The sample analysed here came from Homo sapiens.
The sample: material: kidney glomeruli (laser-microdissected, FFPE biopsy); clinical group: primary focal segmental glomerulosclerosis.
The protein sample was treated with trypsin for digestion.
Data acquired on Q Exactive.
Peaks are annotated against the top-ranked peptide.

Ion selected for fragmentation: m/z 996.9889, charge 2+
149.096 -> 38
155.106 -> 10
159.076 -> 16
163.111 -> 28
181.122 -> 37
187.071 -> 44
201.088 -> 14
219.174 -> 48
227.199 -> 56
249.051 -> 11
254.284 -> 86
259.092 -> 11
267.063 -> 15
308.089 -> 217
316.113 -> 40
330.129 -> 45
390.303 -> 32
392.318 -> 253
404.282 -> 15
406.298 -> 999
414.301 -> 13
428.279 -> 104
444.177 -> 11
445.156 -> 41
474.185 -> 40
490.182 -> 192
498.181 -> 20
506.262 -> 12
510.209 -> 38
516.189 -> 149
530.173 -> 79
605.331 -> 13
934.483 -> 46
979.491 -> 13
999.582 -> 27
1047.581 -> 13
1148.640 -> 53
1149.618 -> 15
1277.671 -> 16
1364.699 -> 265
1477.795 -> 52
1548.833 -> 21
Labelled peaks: {"506.262": "y4", "605.331": "y5 +V", "934.483": "y8 +DTI", "1047.581": "y9 +I", "1148.640": "y10 +T", "1277.671": "y11 +Q[+0.9840]", "1364.699": "y12 +S", "1477.795": "y13 +I", "1548.833": "y14 +A", "187.071": "b2 +DA", "316.113": "b3 +E", "445.156": "b4 +E", "516.189": "b5 +A", "498.181": "b5-H2O", "159.076": "a2", "330.129": "internal-AEE"}
Top hit: DAEEAISQ[+0.9840]TIDTIVDMIK (firm, 98%)
Modifications: deamidation on Q8
Molecular formula: C84H141N19O34S
Mass error: +1.2 ppm
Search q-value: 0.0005
Protein: Collagen alpha-1(VI) chain (COL6A1, P12109)
Position in protein: 223-240
Protein's organism: Homo sapiens
Neutral mass: 1991.963 Da
Order taken from the database: D1-A2, D11-I13, D15-K18